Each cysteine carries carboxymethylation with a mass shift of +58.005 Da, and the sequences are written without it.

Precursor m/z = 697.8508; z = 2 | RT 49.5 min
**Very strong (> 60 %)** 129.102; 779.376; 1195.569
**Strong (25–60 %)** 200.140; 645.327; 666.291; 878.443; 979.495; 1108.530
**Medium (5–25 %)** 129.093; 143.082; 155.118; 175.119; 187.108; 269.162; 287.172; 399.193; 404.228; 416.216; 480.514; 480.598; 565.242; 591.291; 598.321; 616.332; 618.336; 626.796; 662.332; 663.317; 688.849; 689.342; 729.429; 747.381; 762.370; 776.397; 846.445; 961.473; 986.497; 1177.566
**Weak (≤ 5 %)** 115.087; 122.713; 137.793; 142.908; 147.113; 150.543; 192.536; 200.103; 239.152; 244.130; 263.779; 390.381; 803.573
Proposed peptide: AKSETVLTCATGR
Match confidence: confident, 99%
Chemical formula: C56H99N17O22S
Monoisotopic mass: 1393.6871 Da
Error: -0.1 ppm
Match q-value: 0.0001
Protein: Integrin alpha-3 (ITGA3, P26006)
Precursor neutral mass: 1393.687 Da
Labelled peaks: y1 175.119, y4 404.228, y5 565.242, y6 666.291, y7 779.376, y8 878.443, y9 979.495, y10 1108.530, y11 1195.569, y12^2+ 662.332, b2 200.140, b3 287.172, b4 416.216, b6 616.332, y9-18 961.473, y11-18 1177.566, b3-18 269.162, b4-17 399.193, b6-18 598.321, parent-18^2+ 688.849, parent-17^2+ 689.342

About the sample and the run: The origin of the sample is Homo sapiens. Proteins were subjected to digestion with trypsin. Which instrument? Orbitrap Fusion.